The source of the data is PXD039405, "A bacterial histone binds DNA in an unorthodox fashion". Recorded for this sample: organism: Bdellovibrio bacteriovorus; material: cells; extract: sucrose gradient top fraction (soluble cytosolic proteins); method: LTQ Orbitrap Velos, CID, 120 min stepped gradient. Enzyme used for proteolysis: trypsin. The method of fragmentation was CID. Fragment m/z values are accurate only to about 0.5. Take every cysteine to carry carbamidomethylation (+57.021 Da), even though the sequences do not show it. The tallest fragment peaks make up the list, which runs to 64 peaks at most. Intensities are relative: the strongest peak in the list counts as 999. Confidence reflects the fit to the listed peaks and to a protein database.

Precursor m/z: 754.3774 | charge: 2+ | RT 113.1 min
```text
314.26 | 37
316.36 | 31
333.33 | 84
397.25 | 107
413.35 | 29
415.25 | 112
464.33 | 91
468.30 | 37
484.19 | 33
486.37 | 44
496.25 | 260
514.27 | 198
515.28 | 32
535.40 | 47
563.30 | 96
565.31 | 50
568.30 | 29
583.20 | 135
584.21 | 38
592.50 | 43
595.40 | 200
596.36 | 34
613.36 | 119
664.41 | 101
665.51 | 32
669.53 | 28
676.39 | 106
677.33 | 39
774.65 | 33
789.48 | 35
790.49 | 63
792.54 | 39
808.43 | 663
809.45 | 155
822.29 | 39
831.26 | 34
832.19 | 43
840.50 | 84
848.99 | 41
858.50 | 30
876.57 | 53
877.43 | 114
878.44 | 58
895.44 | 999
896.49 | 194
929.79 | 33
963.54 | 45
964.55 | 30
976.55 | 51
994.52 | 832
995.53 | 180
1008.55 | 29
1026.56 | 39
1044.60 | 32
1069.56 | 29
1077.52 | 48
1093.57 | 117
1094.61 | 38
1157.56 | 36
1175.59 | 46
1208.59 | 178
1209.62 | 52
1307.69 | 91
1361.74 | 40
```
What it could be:
- VTVDVVSGTWMGEK: 99%
Chemical formula: C66H106N16O22S
Monoisotopic mass: 1506.7388 Da
Intensity explained: 78%
Bonds covered: 10 of 13
Protein: Putative pirin-related protein (Bd0309, Q6MQZ2)
Organism: Bdellovibrio bacteriovorus
Precursor neutral mass: 1506.740 Da
Marked peaks: 333.33 -> y3, 397.25 -> b4-H2O, 415.25 -> b4, 464.33 -> y4, 486.37 -> a5, 496.25 -> b5-H2O, 514.27 -> b5, 515.28 -> b5 13C, 595.40 -> b6-H2O, 596.36 -> b6-H2O 13C, 613.36 -> b6, 790.49 -> y7-H2O, 808.43 -> y7, 809.45 -> y7 13C, 840.50 -> b9-H2O, 858.50 -> b9, 877.43 -> y8-H2O, 895.44 -> y8, 896.49 -> y8 13C, 976.55 -> y9-H2O, 994.52 -> y9, 995.53 -> y9 13C, 1026.56 -> b10-H2O, 1044.60 -> b10, 1093.57 -> y10, 1094.61 -> y10 13C, 1157.56 -> b11-H2O, 1175.59 -> b11, 1208.59 -> y11, 1209.62 -> y11 13C, 1307.69 -> y12, 1361.74 -> b13